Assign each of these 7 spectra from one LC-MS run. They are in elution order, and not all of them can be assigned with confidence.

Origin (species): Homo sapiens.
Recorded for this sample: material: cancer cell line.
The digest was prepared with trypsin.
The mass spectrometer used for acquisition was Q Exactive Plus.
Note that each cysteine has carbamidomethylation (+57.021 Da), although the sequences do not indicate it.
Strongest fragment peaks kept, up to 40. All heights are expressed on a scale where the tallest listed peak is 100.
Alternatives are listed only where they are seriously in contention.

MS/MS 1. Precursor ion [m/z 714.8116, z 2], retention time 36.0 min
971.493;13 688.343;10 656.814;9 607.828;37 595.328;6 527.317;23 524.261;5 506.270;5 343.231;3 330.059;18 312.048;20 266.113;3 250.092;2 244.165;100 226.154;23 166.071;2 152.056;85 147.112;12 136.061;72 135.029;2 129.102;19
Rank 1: [Acetyl]-ATS[Phospho]PQKS[Phospho]PSVPK [possible]; alternatively [Acetyl]-AT[Phospho]SPQKS[Phospho]PSVPK [unlikely]
Same sequence; the site is what is uncertain.
Marked peaks (best match):
244.165	y2
226.154	y2-H2O
527.317	y5
129.102	y1-H2O
147.112	y1
524.261	y9^2
343.231	y3

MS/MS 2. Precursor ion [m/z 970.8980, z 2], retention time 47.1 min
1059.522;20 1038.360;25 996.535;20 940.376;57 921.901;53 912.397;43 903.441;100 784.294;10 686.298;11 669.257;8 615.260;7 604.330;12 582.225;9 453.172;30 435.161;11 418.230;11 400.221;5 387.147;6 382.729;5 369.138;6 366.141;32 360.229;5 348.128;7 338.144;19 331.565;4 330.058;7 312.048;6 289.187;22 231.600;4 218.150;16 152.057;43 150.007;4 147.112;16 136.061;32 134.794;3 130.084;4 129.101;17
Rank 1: [Acetyl]-ADHSFS[Phospho]DGVPSDSVEAAK [probable]; alternatively [Acetyl]-ADHS[Phospho]FSDGVPSDSVEAAK [unlikely]
Same sequence; the site is what is uncertain.
Share of listed intensity explained: 63%
Marked peaks (best match):
903.441	y9
940.376	b9-H3PO4
366.141	b3
453.172	b4
1038.360	b9
289.187	y3
1059.522	y11
338.144	a3
129.101	y1-H2O
147.112	y1
218.150	y2
604.330	y6
435.161	b4-H2O
418.230	y4
784.294	b7-H3PO4
582.225	b5-H2O
669.257	b6-H3PO4
615.260	int PSDSVE
348.128	b3-H2O
400.221	y4-H2O
130.084	y1-NH3

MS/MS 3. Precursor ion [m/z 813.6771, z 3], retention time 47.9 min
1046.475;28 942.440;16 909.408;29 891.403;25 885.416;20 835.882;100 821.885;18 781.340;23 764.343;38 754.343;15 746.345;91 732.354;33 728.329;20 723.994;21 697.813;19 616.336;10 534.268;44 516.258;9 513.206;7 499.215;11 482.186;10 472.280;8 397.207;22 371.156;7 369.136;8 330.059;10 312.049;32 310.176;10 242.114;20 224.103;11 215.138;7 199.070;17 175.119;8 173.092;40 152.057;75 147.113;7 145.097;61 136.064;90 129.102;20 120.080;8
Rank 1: TAS[Phospho]ESNVYLNSFHYPDHSYK [likely]; alternatively TASES[Phospho]NVYLNSFHYPDHSYK [unlikely]
Same sequence; the site is what is uncertain.
Marked peaks (best match):
835.882	y13^2
746.345	y6
145.097	a2
534.268	y4
173.092	b2
909.408	y7
1046.475	y8
891.403	y7-H2O
397.207	y3
885.416	y14^2
129.102	y1-H2O
728.329	y6-H2O
242.114	b3-H3PO4
697.813	y11^2
942.440	y15^2
754.343	y12^2
310.176	y2
516.258	y4-H2O
120.080	immonium F
371.156	b4-H3PO4
147.113	y1
513.206	int HYPD

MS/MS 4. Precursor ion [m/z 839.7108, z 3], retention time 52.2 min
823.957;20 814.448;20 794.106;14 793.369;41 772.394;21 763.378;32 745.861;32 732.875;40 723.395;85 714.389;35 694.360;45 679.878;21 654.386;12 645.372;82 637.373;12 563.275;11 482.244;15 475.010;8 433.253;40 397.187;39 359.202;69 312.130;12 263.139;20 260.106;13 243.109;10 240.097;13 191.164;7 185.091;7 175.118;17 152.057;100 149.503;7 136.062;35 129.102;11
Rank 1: AGMSSNQSISS[Phospho]PVLDAVPRT[Phospho]PSR [likely]; alternatively AGMSSNQSIS[Phospho]SPVLDAVPRT[Phospho]PSR [unlikely]
Same sequence; the site is what is uncertain.
Marked peaks (best match):
645.372	y12-H3PO4^2
359.202	y3
694.360	y12^2
793.369	y6
433.253	y8-H3PO4^2
397.187	y6^2
772.394	y14-H3PO4^2
175.118	y1
482.244	y8^2
260.106	b3
243.109	int NQ
185.091	int PS

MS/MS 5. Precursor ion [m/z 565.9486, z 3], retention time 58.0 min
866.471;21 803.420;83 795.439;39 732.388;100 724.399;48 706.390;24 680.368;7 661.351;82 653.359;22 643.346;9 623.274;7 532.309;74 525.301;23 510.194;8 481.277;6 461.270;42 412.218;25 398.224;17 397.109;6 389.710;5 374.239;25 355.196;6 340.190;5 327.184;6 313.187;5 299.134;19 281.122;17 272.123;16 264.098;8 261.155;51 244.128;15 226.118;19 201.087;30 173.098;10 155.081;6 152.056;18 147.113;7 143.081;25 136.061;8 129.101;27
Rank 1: S[Phospho]TQLLQAAAAEASLNK [likely]; alternatively ST[Phospho]QLLQAAAAEASLNK [unlikely]
Same sequence; the site is what is uncertain.
Marked peaks (best match):
732.388	y7
803.420	y8
661.351	y6
532.309	y5
261.155	y2
724.399	b7-H3PO4
461.270	y4
795.439	b8-H3PO4
201.087	int AE
129.101	y1-H2O
143.081	int AA
374.239	y3
412.218	b4-H3PO4
525.301	b5-H3PO4
653.359	b6-H3PO4
866.471	b9-H3PO4
299.134	b3-H3PO4
272.123	int AAE
244.128	y2-NH3
643.346	y6-H2O
510.194	b4
147.113	y1
623.274	b5
397.109	b3
313.187	int LQA

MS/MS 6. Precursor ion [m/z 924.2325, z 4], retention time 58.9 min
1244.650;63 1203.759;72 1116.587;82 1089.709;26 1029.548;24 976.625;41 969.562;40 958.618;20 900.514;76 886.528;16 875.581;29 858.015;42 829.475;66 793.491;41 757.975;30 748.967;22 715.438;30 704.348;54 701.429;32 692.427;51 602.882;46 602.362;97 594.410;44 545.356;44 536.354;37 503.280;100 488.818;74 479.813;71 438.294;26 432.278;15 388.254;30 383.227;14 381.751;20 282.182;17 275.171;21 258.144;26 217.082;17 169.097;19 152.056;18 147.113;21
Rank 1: RKPVLPALTINPTIAEGPS[Phospho]PTSEGASEANLVDLQK [probable]
Share of listed intensity explained: 86%
Marked peaks:
503.280	y4
1116.587	y10
900.514	y8
488.818	b9^2
1203.759	b11
479.813	b9-H2O^2
829.475	y7
1244.650	y12
692.427	b13-H2O^2
594.410	b5
545.356	b10^2
858.015	b16^2
976.625	b9
793.491	b15^2
969.562	b19-H3PO4^2
536.354	b10-H2O^2
701.429	b13^2
388.254	y3
757.975	b14^2
715.438	y6
875.581	b8
438.294	b8^2
1089.709	b10
258.144	y2-NH3
1029.548	y9
748.967	b14-H2O^2
275.171	y2
147.113	y1
958.618	b9-H2O
381.751	b7^2
169.097	int PA
217.082	int SE
282.182	int LPA
886.528	b17^2
383.227	int PALT

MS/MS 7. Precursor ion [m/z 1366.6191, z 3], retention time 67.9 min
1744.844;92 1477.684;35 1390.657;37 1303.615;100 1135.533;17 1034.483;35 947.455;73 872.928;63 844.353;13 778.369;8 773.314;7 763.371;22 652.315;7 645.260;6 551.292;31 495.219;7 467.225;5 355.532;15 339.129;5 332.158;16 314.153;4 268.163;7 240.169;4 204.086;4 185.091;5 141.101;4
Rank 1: QSSASGY[Phospho]QAPSTPSFPVSPAYYPGLSSPATSPSPDSAAFR [unlikely]; alternatively QSS[Phospho]ASGYQAPSTPSFPVSPAYYPGLSSPATSPSPDSAAFR [unlikely]; alternatively QSSAS[Phospho]GYQAPSTPSFPVSPAYYPGLSSPATSPSPDSAAFR [unlikely]; alternatively QS[Phospho]SASGYQAPSTPSFPVSPAYYPGLSSPATSPSPDSAAFR [unlikely]
Same sequence; the site is what is uncertain.
Marked peaks (best match):
1303.615	y13
1744.844	y18
947.455	y9
872.928	y18^2
1390.657	y14
1034.483	y10
1477.684	y15
551.292	y5
763.371	y7
1135.533	y11
332.158	int PSF
268.163	int PGL
495.219	int PAYY
652.315	y13^2
185.091	int PS